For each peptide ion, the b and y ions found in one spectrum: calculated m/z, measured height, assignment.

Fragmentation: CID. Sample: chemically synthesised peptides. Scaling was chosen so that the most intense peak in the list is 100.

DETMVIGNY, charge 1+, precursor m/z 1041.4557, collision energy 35
-----
296.124[0.9] (y2+)
346.124[8.6] (b3+)
353.146[2.4] (y3+)
466.230[31.3] (y4+)
477.165[11.8] (b4+)
565.298[20.4] (y5+)
576.233[78.1] (b5+)
689.317[100.0] (b6+)
696.339[9.4] (y6+)
746.339[34.9] (b7+)
797.386[13.8] (y7+)
860.382[72.9] (b8+)
926.429[0.6] (y8+)
-----

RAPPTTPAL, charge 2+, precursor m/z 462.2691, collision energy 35
-----
132.102[0.4] (y1+)
203.139[1.0] (y2+)
228.146[3.6] (b2+)
262.153[0.1] (b5++)
300.192[87.4] (y3+)
312.677[0.6] (b6++)
325.198[1.3] (b3+)
361.203[11.7] (b7++)
396.722[42.7] (b8++)
401.239[3.3] (y4+)
422.251[0.7] (b4+)
502.287[0.1] (y5+)
523.299[3.3] (b5+)
599.340[1.1] (y6+)
624.346[100.0] (b6+)
696.393[5.9] (y7+)
721.399[0.3] (b7+)
767.430[0.1] (y8+)
792.436[10.4] (b8+)
-----

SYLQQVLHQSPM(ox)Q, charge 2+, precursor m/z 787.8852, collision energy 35
-----
251.103[1.3] (b2+)
294.112[3.2] (y2+)
364.187[1.5] (b3+)
372.161[0.1] (y6++)
391.165[50.3] (y3+)
478.197[5.6] (y4+)
478.237[5.6] (y8++)
485.261[0.1] (b8++)
492.245[2.0] (b4+)
542.266[0.4] (y9++)
549.291[0.1] (b9++)
592.807[1.1] (b10++)
606.255[5.5] (y5+)
606.296[5.5] (y10++)
620.304[3.5] (b5+)
641.333[2.3] (b11++)
662.838[5.3] (y11++)
714.851[30.1] (b12++)
719.372[7.3] (b6+)
743.314[18.1] (y6+)
744.369[5.3] (y12++)
832.456[8.1] (b7+)
856.398[14.0] (y7+)
955.467[8.6] (y8+)
969.515[8.5] (b8+)
1083.525[5.8] (y9+)
1097.574[10.9] (b9+)
1184.606[100.0] (b10+)
1211.584[2.0] (y10+)
1281.659[1.9] (b11+)
1324.668[0.3] (y11+)
1428.694[3.4] (b12+)
-----

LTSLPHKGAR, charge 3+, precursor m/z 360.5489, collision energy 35
-----
152.092[2.2] (y3++)
175.119[0.8] (y1+)
215.139[12.7] (b2+)
216.140[2.1] (y4++)
246.156[0.3] (y2+)
284.669[1.1] (y5++)
302.171[0.5] (b3+)
303.178[1.6] (y3+)
325.187[0.6] (b6++)
333.196[9.8] (y6++)
389.235[0.2] (b7++)
389.738[2.3] (y7++)
415.255[0.4] (b4+)
417.745[0.2] (b8++)
431.272[0.9] (y4+)
433.254[100.0] (y8++)
453.264[0.2] (b9++)
483.778[27.7] (y9++)
512.308[0.1] (b5+)
568.331[0.2] (y5+)
649.367[0.2] (b6+)
665.384[0.9] (y6+)
-----

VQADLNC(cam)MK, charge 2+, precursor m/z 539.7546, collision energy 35
-----
228.134[24.2] (b2+)
278.153[1.1] (y2+)
299.171[6.0] (b3+)
333.159[0.1] (y5++)
414.198[2.5] (b4+)
426.191[0.2] (y7++)
438.184[2.7] (y3+)
490.220[10.5] (y8++)
527.282[2.8] (b5+)
552.227[8.1] (y4+)
641.325[0.9] (b6+)
665.311[6.4] (y5+)
780.338[18.5] (y6+)
801.356[1.0] (b7+)
851.375[100.0] (y7+)
932.396[1.5] (b8+)
979.434[1.0] (y8+)
-----

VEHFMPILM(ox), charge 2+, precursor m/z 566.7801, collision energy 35
-----
166.053[13.9] (y1+)
229.118[0.8] (b2+)
257.126[0.2] (b4++)
279.137[52.0] (y2+)
366.177[3.5] (b3+)
371.173[0.3] (b6++)
392.221[2.3] (y3+)
427.715[2.1] (b7++)
484.257[8.4] (b8++)
489.274[100.0] (y4+)
513.246[8.1] (b4+)
517.246[0.9] (y8++)
620.315[5.9] (y5+)
644.286[83.9] (b5+)
741.339[3.1] (b6+)
767.383[2.5] (y6+)
854.423[71.5] (b7+)
904.442[1.7] (y7+)
967.507[91.3] (b8+)
1033.484[0.1] (y8+)
-----

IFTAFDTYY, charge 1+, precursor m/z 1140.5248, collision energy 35
-----
345.145[0.5] (y2+)
362.207[1.9] (b3+)
433.245[2.6] (b4+)
446.192[0.7] (y3+)
561.219[0.6] (y4+)
580.313[10.7] (b5+)
695.340[12.6] (b6+)
708.288[5.6] (y5+)
779.325[3.1] (y6+)
796.388[25.8] (b7+)
880.372[7.5] (y7+)
959.451[100.0] (b8+)
1027.441[0.6] (y8+)
-----

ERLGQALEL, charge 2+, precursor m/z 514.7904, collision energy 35
-----
261.145[19.0] (y2+)
286.151[6.2] (b2+)
328.180[1.3] (b6++)
374.229[8.9] (y3+)
384.722[9.7] (b7++)
399.235[3.2] (b3+)
445.266[6.1] (y4+)
449.243[100.0] (b8++)
450.269[1.6] (y8++)
456.257[2.0] (b4+)
573.324[1.3] (y5+)
584.315[11.2] (b5+)
630.346[2.4] (y6+)
655.352[10.2] (b6+)
743.430[7.6] (y7+)
768.436[57.0] (b7+)
897.479[22.3] (b8+)
899.531[0.3] (y8+)
-----

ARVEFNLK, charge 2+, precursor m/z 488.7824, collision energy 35
-----
147.113[12.2] (y1+)
228.146[5.8] (b2+)
260.197[12.7] (y2+)
261.158[2.0] (y4++)
302.166[0.8] (b5++)
327.214[3.3] (b3+)
359.188[9.8] (b6++)
374.240[5.7] (y3+)
375.213[3.9] (y6++)
415.730[5.5] (b7++)
453.264[2.8] (y7++)
456.257[32.8] (b4+)
521.308[18.3] (y4+)
603.325[17.6] (b5+)
650.351[3.4] (y5+)
717.368[81.9] (b6+)
749.419[13.0] (y6+)
830.452[100.0] (b7+)
905.520[0.1] (y7+)
-----

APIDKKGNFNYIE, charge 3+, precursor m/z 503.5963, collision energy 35
-----
148.060[5.2] (y1+)
169.097[0.2] (b2+)
261.145[1.4] (y2+)
263.155[0.1] (b5++)
282.181[0.3] (b3+)
327.203[0.1] (b6++)
397.208[0.6] (b4+)
424.208[0.3] (y3+)
486.269[0.6] (b9++)
492.743[0.2] (y8++)
525.303[0.1] (b5+)
538.251[0.1] (y4+)
543.291[2.2] (b10++)
556.790[0.2] (y9++)
614.304[0.2] (y10++)
624.822[33.3] (b11++)
653.398[0.1] (b6+)
670.846[2.7] (y11++)
681.364[100.0] (b12++)
685.319[0.1] (y5+)
710.420[0.1] (b7+)
719.372[1.0] (y12++)
824.462[0.1] (b8+)
971.531[0.1] (b9+)
1085.574[0.1] (b10+)
-----

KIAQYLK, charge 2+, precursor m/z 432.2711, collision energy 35
-----
147.113[9.0] (y1+)
221.145[0.1] (b4++)
242.186[5.4] (b2+)
260.197[3.8] (y2+)
276.163[0.2] (y4++)
311.682[0.2] (y5++)
313.223[1.6] (b3+)
359.218[0.4] (b6++)
368.224[1.7] (y6++)
441.282[1.0] (b4+)
551.319[5.1] (y4+)
604.345[6.6] (b5+)
622.356[100.0] (y5+)
717.429[21.3] (b6+)
735.440[96.2] (y6+)
-----

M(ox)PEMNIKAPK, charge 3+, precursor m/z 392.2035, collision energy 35
-----
147.113[4.5] (y1+)
158.105[1.2] (y3++)
222.152[3.6] (y4++)
244.166[9.0] (y2+)
245.095[6.3] (b2+)
278.694[8.1] (y5++)
315.203[15.8] (y3+)
335.716[8.4] (y6++)
374.138[15.6] (b3+)
401.236[16.0] (y7++)
430.704[4.5] (b7++)
443.298[8.6] (y4+)
465.758[46.4] (y8++)
466.222[46.4] (b8++)
505.179[14.1] (b4+)
514.284[100.0] (y9++)
514.749[75.3] (b9++)
556.382[3.4] (y5+)
619.221[6.6] (b5+)
670.425[3.2] (y6+)
732.305[2.5] (b6+)
801.465[2.5] (y7+)
860.400[0.2] (b7+)
930.508[0.1] (y8+)
931.438[0.8] (b8+)
-----

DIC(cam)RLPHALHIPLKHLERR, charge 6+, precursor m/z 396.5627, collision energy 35
-----
111.078[0.1] (y2+++)
154.092[0.1] (y3+++)
175.119[7.6] (y1+)
229.118[12.7] (b2+)
230.635[2.6] (y3++)
280.172[1.1] (y6+++)
287.177[14.5] (y4++)
317.866[1.5] (y7+++)
329.671[8.6] (b5++)
331.220[6.2] (y2+)
355.706[21.5] (y5++)
359.527[1.8] (b9+++)
378.197[50.2] (b6++)
387.912[9.3] (y9+++)
389.149[0.3] (b3+)
405.213[15.7] (b10+++)
442.908[12.3] (b11+++)
446.727[13.8] (b7++)
460.263[4.9] (y3+)
471.293[9.8] (y11+++)
475.259[7.2] (b12+++)
476.296[56.0] (y7++)
482.245[10.6] (b8++)
494.972[18.9] (y12+++)
512.954[4.3] (b13+++)
524.822[100.0] (y8++)
538.787[10.3] (b9++)
540.658[17.0] (y13+++)
545.250[11.9] (b4+)
555.652[14.6] (b14+++)
573.009[2.8] (y14+++)
573.347[2.8] (y4+)
581.364[5.1] (y9++)
601.338[0.8] (b15+++)
607.317[51.7] (b10++)
610.704[0.8] (y15+++)
639.033[0.4] (b16+++)
649.894[2.0] (y10++)
658.334[2.0] (b5+)
663.859[17.0] (b11++)
706.436[1.0] (y11++)
710.406[0.3] (y5+)
712.385[0.8] (b12++)
716.081[0.1] (y17+++)
741.954[0.4] (y12++)
755.387[0.8] (b6+)
768.927[9.3] (b13++)
810.484[0.1] (y13++)
859.010[0.1] (y14++)
892.446[0.5] (b7+)
901.504[0.1] (b15++)
915.552[0.1] (y15++)
958.046[0.1] (b16++)
963.483[0.2] (b8+)
1048.637[0.1] (y8+)
1076.567[0.3] (b9+)
-----

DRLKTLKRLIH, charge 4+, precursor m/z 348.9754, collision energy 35
-----
135.084[0.1] (y2++)
136.571[0.4] (b2++)
156.077[50.9] (y1+)
180.120[0.3] (y4+++)
191.626[0.7] (y3++)
193.113[0.3] (b3++)
205.459[0.2] (b5+++)
243.154[2.1] (b6+++)
269.677[15.0] (y4++)
272.135[35.1] (b2+)
285.852[3.0] (b7+++)
307.685[7.5] (b5++)
333.724[94.0] (y5++)
336.894[4.3] (y8+++)
337.886[45.4] (b8+++)
374.589[6.6] (y9+++)
375.580[8.1] (b9+++)
382.245[7.1] (y3+)
385.219[29.8] (b3+)
413.275[59.4] (b10+++)
426.622[1.6] (y10+++)
428.274[2.4] (b7++)
440.790[89.6] (y7++)
504.837[3.8] (y8++)
506.325[1.8] (b8++)
513.314[100.0] (b4+)
538.346[5.6] (y4+)
561.380[1.1] (y9++)
614.362[0.7] (b5+)
639.430[0.1] (y10++)
666.441[7.3] (y5+)
727.446[1.6] (b6+)
779.525[0.4] (y6+)
855.541[0.1] (b7+)
880.573[0.1] (y7+)
-----